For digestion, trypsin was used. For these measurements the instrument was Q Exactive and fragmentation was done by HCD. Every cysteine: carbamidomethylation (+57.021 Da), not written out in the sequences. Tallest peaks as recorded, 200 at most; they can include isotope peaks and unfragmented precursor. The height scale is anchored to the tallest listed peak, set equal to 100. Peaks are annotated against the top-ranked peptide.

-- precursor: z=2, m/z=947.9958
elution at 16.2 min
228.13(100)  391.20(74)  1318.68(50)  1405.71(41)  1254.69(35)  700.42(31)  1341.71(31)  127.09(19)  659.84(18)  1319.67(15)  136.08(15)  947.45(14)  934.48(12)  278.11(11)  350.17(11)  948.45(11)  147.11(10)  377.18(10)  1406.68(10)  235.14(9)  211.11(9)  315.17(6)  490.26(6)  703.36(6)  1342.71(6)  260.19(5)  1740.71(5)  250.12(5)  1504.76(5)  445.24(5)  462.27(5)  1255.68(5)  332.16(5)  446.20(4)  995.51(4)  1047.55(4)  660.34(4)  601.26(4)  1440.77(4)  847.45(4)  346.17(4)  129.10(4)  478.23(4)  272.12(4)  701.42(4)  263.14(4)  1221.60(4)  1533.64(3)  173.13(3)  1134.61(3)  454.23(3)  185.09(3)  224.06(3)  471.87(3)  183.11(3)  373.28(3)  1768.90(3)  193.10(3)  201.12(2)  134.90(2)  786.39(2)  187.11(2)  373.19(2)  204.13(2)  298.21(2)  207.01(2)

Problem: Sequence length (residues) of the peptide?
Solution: 17 residues.

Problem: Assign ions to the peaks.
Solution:
- y1-H2O, 129.10
- imm. Y, 136.08
- y1, 147.11
- int. SL-CO, 173.13
- int. SL-H2O, 183.11
- int. SP, 185.09
- int. VS, 187.11
- int. SL, 201.12
- b2-NH3, 211.11
- b2, 228.13
- int. YV-CO, 235.14
- int. NY-CO, 250.12
- y2, 260.19
- int. YV, 263.14
- int. SPS, 272.12
- int. NY, 278.11
- int. YVS-H2O, 332.16
- int. YVS, 350.17
- b3-H2O, 373.19
- y3, 373.28
- int. NYV, 377.18
- b3, 391.20
- a4, 462.27
- b4, 490.26
- y12^2, 659.84
- y12^2 M+1, 660.34
- y6, 700.42
- y6 M+1, 701.42
- y13^2, 703.36
- y7, 847.45
- y8, 934.48
- y10, 1134.61
- y12-CH4SO, 1254.69
- y12-CH4SO M+1, 1255.68
- y12, 1318.68
- y13-CH4SO, 1341.71
- y13-CH4SO M+1, 1342.71
- y13, 1405.71
- y14, 1504.76

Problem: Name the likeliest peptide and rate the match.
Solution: INYVSPSSLSM[Oxidation]PTEIIK
Chance of being right: 0.99